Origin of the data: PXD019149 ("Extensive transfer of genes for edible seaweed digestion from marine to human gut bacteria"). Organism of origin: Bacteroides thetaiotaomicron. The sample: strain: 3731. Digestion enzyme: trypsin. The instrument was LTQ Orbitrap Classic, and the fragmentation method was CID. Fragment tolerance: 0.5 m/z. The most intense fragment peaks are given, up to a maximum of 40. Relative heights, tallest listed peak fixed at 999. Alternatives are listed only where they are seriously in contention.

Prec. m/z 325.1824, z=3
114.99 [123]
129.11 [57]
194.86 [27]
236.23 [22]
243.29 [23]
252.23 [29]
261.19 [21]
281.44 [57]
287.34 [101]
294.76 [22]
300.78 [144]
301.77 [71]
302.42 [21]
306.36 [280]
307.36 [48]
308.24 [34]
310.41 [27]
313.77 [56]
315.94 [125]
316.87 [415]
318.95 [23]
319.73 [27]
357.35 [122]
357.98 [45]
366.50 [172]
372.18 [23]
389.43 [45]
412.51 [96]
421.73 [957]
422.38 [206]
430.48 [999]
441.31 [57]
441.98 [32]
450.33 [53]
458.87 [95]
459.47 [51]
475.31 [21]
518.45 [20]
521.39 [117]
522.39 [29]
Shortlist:
1. GGQEVDKLK (prob. 99%)
Modifications: none
Theoretical neutral mass: 972.5240 Da
Precursor error: +1.4 ppm
Bonds covered: 5 of 8
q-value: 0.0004
Residues the ladder does not order: D6-K9
Fragment ions:
114.99 [123] (b2)
129.11 [57] (?)
194.86 [27] (?)
236.23 [22] (?)
243.29 [23] (?)
252.23 [29] (y4^2+)
261.19 [21] (?)
281.44 [57] (?)
287.34 [101] (y7^3+)
294.76 [22] (?)
300.78 [144] (?)
301.77 [71] (?)
302.42 [21] (?)
306.36 [280] (y8^3+)
307.36 [48] (?)
308.24 [34] (?)
310.41 [27] (?)
313.77 [56] (?)
315.94 [125] (?)
316.87 [415] (?)
318.95 [23] (?)
319.73 [27] (?)
357.35 [122] (y6-H2O^2+ or b7^2+)
357.98 [45] (?)
366.50 [172] (y6^2+)
372.18 [23] (b4)
389.43 [45] (?)
412.51 [96] (?)
421.73 [957] (?)
422.38 [206] (?)
430.48 [999] (y7^2+)
441.31 [57] (?)
441.98 [32] (?)
450.33 [53] (?)
458.87 [95] (y8^2+)
459.47 [51] (?)
475.31 [21] (?)
518.45 [20] (?)
521.39 [117] (?)
522.39 [29] (?)